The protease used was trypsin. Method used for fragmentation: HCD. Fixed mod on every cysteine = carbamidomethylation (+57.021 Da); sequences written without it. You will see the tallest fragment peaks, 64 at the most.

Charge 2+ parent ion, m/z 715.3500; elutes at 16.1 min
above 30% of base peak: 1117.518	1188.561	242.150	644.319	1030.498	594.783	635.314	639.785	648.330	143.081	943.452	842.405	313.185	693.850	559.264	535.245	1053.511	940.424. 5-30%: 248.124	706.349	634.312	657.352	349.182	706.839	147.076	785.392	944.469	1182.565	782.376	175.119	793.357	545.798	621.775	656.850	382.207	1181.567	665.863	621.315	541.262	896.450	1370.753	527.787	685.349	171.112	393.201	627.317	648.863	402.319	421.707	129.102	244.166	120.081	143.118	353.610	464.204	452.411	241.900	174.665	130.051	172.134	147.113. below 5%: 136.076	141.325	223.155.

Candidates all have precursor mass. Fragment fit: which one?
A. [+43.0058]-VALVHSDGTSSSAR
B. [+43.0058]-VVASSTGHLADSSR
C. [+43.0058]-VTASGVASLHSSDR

B
b and y ions with a match: 3 for A, 21 for B and 5 for C.

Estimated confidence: strong
Peak labels: [(175.119, "y1"), (349.182, "y3"), (464.204, "y4"), (535.245, "y5"), (648.330, "y6"), (785.392, "y7"), (393.201, "y7++"), (842.405, "y8"), (421.707, "y8++"), (943.452, "y9"), (1030.498, "y10"), (1117.518, "y11"), (559.264, "y11++"), (1188.561, "y12"), (594.783, "y12++"), (644.319, "y13++"), (143.081, "b1"), (242.150, "b2"), (313.185, "b3"), (782.376, "b8"), (541.262, "b11++"), (635.314, "y13-H2O++"), (382.207, "b4-H2O"), (627.317, "b7-H2O"), (706.349, "prec-H2O++"), (706.839, "prec-NH3++"), (143.118, "int(VA-CO)"), (171.112, "int(VA)")]